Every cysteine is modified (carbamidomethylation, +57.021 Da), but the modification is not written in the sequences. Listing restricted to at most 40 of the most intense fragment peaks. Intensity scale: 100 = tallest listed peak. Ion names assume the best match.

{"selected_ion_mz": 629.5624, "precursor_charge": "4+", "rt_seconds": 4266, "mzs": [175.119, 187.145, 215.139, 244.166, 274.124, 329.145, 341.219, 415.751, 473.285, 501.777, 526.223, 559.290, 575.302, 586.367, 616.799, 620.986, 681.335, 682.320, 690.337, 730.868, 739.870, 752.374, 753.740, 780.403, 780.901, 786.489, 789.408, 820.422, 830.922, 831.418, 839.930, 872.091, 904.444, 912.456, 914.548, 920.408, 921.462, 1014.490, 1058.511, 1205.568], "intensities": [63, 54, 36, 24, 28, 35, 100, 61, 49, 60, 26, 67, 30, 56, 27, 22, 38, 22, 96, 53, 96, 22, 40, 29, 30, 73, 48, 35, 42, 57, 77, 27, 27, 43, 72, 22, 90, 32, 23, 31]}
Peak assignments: y1+ (175.119), y6++ (415.751), y8++ (501.777), y9++ (559.290), y10++ (616.799), y11++ (690.337), y12++ (739.870), y13++ (789.408), y14++ (839.930), y15++ (921.462), b2+ (215.139), y11-H2O++ (681.335), y12-H2O++ (730.868), y13-H2O++ (780.403), y14-H2O++ (830.922), y14-NH3++ (831.418), y15-H2O++ (912.456), b8-H2O+ (920.408), a2+ (187.145), y13-H2O++ isotope (780.901)
Assignment: LTDASWYTVVFDDGDERTLRR [0.99]
PTMs: none
Calculated mass: 2514.2139 Da
Bonds covered: 11 of 20
Observed mass: 2514.220 Da

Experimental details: Taxonomy: Homo sapiens. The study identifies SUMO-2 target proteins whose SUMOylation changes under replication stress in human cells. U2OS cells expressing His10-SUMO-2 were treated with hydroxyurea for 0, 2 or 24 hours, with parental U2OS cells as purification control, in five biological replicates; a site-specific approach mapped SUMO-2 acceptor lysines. Sample details: strain: U2OS; treatment: untreated; time: 0 h; extract: His10-SUMO-2 conjugate purification (denaturing). Enzyme: trypsin. Spectra were acquired by HCD fragmentation.